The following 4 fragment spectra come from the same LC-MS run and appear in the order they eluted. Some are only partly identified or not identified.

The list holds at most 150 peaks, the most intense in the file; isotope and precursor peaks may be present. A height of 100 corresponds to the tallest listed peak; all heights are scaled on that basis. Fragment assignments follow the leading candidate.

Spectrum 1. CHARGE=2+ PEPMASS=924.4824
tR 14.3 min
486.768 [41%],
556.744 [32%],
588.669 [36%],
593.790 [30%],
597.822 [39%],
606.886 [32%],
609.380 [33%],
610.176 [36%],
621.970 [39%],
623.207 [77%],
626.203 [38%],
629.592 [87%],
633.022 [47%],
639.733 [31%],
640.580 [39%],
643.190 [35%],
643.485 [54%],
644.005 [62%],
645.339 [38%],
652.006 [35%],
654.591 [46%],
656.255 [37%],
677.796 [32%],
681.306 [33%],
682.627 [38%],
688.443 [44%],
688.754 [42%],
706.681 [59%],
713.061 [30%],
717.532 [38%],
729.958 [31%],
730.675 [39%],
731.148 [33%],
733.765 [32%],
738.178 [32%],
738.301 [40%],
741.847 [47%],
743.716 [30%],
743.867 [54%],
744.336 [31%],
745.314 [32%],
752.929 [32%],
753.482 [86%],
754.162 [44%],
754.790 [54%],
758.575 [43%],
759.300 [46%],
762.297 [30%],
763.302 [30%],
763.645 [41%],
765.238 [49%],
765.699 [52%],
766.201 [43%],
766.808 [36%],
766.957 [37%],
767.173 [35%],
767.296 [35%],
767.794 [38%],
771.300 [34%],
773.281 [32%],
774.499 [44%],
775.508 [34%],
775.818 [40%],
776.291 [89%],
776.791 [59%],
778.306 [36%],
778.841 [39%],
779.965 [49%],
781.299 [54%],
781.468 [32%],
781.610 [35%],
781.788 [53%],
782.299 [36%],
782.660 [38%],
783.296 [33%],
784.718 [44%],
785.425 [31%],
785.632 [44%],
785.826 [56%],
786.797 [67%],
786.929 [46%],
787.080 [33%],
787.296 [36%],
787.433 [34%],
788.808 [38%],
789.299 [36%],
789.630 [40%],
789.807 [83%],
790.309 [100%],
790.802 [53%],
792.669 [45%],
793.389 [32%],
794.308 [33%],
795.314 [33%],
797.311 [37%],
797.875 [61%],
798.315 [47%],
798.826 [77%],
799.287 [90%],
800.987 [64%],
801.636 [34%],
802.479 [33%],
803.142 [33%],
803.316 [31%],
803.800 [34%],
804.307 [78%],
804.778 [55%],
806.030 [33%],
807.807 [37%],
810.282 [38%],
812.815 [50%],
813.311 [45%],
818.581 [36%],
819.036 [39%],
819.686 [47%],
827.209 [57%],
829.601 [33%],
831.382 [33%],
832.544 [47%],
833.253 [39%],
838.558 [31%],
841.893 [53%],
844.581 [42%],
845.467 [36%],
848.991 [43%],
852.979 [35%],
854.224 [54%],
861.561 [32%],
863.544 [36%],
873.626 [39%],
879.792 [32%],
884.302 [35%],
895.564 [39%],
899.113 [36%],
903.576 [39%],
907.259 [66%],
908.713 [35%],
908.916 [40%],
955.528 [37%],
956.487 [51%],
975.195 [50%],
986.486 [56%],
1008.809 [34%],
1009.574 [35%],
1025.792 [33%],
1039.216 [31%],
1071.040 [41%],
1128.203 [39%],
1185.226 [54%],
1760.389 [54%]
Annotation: b8 at 986.486; y10-NH3++ at 645.339; y6-NH3 at 845.467; y7 at 1009.574
Candidate: QHIYAEPFYWRLPK
Chance of being right: 30%

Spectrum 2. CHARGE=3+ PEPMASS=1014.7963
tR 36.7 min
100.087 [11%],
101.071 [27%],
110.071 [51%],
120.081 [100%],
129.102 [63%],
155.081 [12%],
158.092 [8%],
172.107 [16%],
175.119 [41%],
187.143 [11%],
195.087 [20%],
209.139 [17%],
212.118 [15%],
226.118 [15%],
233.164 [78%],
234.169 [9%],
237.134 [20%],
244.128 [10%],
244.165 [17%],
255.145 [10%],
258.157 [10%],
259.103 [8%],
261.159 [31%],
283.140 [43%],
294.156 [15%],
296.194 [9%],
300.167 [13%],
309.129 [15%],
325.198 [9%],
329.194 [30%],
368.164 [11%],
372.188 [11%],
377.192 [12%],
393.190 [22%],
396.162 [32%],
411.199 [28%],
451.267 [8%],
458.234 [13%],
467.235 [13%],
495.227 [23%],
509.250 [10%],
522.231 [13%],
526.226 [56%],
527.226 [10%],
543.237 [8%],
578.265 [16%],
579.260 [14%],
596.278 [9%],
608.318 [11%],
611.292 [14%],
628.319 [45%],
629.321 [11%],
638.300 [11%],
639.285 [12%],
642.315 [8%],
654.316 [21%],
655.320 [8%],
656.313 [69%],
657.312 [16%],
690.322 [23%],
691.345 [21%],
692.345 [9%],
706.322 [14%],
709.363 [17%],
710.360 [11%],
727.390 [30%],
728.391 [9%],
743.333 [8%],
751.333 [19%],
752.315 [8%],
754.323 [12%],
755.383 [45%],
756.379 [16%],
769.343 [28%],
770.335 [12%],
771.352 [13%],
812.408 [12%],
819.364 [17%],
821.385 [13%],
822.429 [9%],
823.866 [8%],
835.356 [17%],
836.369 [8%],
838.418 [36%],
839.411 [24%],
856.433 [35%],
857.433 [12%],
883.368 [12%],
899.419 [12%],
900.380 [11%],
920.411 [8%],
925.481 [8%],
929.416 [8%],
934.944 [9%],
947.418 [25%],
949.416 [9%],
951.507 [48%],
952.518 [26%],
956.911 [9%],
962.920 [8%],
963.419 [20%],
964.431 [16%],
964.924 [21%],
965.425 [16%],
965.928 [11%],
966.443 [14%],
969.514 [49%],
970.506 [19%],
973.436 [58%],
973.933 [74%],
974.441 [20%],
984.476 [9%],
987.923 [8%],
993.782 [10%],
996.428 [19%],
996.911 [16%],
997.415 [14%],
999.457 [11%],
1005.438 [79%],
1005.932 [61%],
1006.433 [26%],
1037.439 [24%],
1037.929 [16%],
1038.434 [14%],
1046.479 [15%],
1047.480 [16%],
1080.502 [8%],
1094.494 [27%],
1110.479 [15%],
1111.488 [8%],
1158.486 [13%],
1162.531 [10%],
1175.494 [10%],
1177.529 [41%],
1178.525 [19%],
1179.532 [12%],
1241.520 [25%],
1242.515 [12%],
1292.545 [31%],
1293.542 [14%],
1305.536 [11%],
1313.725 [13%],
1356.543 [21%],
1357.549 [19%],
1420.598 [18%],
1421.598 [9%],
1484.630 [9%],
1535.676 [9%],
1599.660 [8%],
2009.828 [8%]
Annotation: imm. F at 120.081; y17-CH4SO++ at 1005.438; a2 at 233.164; b6 at 656.313; y17-CH4SO++ isotope at 1005.932; int. PGQQD at 526.226; imm. H at 110.071; b9 at 969.514; b9-H2O at 951.507; b7 at 755.383; a6 at 628.319; int. PGQ at 283.140; y1 at 175.119; b8-H2O at 838.418; b8 at 856.433; int. SNGH at 396.162; b2 at 261.159; a7 at 727.390; y3-CH4SO at 329.194; int. PGQQ at 411.199; imm. Q at 101.071; y9-CH4SO at 1094.494; y17-CH4SO++ 2nd isotope at 1006.433; b9-H2O isotope at 952.518; y8-CH4SO at 947.418; y10-CH4SO at 1241.520; b8-NH3 at 839.411; y17++ at 1037.439; y6-CH4SO at 690.322; y3 at 393.190; int. PGQQDK at 654.316; y7-CH4SO at 819.364; b6 isotope at 657.312; int. GHV at 294.156; int. NGH at 309.129; y4 at 522.231; y4-CH4SO at 458.234; y9 at 1158.486; y6 at 754.323; y10-CH4SO isotope at 1242.515; b8 isotope at 857.433; b6-NH3 at 639.285; y7 at 883.368; int. QDK at 372.188; y10 at 1305.536; a6 isotope at 629.321; b6-H2O at 638.300; y2-CH4SO at 258.157; int. PGQQD isotope at 527.226; a2 isotope at 234.169; a7 isotope at 728.391; b19++ at 1080.502; y1-NH3 at 158.092; int. SNG at 259.103; int. HVTI at 451.267; int. PGQQDK isotope at 655.320
Candidate: FLSNGHVTIPGQQDKDM[Oxidation]FQETMEAM[Oxidation]R
Chance of being right: 80%
Other candidates: FLSNGHVTIPGQQDKDM[Oxidation]FQETM[Oxidation]EAMR - 5%
The peaks do not settle the modification site.
Organism: Mus musculus

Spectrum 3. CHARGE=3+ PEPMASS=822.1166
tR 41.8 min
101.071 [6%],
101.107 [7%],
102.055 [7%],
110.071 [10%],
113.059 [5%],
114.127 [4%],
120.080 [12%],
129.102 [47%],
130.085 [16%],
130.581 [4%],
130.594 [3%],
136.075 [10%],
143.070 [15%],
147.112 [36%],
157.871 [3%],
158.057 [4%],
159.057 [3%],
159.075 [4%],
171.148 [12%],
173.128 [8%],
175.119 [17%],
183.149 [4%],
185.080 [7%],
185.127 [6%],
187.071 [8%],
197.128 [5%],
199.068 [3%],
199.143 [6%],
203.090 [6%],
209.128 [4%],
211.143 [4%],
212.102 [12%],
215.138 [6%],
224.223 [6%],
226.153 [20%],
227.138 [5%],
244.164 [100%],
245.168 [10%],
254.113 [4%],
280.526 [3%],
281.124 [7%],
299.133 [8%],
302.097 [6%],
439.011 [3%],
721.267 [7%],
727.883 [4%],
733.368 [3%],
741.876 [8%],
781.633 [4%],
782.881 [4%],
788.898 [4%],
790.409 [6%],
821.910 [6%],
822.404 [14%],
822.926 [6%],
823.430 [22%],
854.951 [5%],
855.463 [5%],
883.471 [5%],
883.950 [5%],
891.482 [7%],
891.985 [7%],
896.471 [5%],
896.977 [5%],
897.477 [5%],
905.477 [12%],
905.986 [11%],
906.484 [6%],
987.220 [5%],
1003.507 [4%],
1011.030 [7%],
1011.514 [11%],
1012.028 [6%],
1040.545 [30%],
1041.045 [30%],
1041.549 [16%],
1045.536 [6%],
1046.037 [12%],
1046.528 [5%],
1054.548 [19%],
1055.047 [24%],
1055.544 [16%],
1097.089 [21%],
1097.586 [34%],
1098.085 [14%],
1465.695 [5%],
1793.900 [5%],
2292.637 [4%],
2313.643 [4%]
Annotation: y2 at 244.164; y1-H2O at 129.102; y1 at 147.112; b17++ isotope at 1055.047; y2-H2O at 226.153; b17++ at 1054.548; y1-NH3 at 130.085; b17++ 2nd isotope at 1055.544; b14++ at 905.477; b17-NH3++ at 1046.037; a2 at 171.148; imm. F at 120.080; b14++ isotope at 905.986; y2 isotope at 245.168; imm. Y at 136.075; int. PNS at 299.133; b11++ at 741.876; int. PNS-H2O at 281.124; imm. E at 102.055; b16++ at 1011.030; imm. K at 101.107; b2 at 199.143; b14++ 2nd isotope at 906.484; imm. Q at 101.071; b17-H2O++ at 1045.536; b14-H2O++ isotope at 896.977; b14-H2O++ at 896.471; y2-NH3 at 227.138; b13++ at 854.951; b14-H2O++ 2nd isotope at 897.477; b11-NH3++ at 733.368
Candidate: VVFQEFRQRYEILTPNSIPK
Chance of being right: 90%
PTMs: none | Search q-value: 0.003 | Organism: Mus musculus

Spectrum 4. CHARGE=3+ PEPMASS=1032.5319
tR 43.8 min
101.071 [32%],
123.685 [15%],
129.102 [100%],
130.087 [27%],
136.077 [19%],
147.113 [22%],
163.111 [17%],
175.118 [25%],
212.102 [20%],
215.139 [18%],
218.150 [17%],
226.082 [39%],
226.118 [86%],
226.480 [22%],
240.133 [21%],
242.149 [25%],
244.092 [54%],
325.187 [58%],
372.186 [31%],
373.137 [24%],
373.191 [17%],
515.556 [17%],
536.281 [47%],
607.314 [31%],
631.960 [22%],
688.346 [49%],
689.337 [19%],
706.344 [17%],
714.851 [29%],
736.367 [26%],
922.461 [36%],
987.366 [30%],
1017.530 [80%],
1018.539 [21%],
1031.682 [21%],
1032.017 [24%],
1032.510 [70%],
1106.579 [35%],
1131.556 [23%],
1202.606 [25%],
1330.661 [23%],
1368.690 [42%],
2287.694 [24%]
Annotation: y1-H2O at 129.102; b4-H2O++ at 226.118; y10 at 1017.530; y5 at 536.281; imm. Q at 101.071; y6 at 607.314; b3 at 372.186; y1-NH3 at 130.087; y7 at 736.367; y12 at 1202.606; int. EDQ at 373.137; y13 at 1330.661; y11 at 1131.556; y1 at 147.113; b2-H2O at 240.133; y10 isotope at 1018.539; b3 isotope at 373.191; y2 at 218.150; b13++ at 706.344
Candidate: KENPNANKGTLEDQIIQANPALEAFGNAK
Chance of being right: 90%
PTMs: none | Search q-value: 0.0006 | Organism: Mus musculus

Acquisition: Organism: Mus musculus. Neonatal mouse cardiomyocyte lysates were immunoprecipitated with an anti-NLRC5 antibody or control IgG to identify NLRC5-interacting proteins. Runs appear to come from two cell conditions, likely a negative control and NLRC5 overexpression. Digestion: trypsin. Measured on Q Exactive HF (HCD).